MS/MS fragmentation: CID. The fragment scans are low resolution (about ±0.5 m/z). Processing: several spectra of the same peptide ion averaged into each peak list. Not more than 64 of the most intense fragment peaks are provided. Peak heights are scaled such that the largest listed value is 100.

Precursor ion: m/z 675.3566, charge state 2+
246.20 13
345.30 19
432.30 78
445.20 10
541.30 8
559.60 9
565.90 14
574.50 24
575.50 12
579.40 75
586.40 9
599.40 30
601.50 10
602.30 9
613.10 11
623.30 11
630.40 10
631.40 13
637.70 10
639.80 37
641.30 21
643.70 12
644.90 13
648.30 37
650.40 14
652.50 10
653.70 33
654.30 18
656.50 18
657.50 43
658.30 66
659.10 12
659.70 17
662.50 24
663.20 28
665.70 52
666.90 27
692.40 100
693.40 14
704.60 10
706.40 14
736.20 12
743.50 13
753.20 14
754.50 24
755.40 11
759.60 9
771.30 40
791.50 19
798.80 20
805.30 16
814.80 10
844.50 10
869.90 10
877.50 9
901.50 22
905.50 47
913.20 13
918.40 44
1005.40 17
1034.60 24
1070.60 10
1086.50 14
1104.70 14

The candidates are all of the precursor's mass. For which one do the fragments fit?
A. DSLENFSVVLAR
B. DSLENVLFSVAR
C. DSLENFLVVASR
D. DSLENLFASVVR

The peptide is DSLENVLFSVAR (B).

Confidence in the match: 99%
Fragment matches:
246.20 → y2
345.30 → y3
432.30 → y4
579.40 → y5
692.40 → y6
791.50 → y7
905.50 → y8
1034.60 → y9
574.50 → y10(2+)
445.20 → b4
658.30 → b6
771.30 → b7
918.40 → b8
1005.40 → b9
1104.70 → b10
541.30 → b5-18
641.30 → b6-17
901.50 → b8-17
1086.50 → b10-18
693.40 → y6+i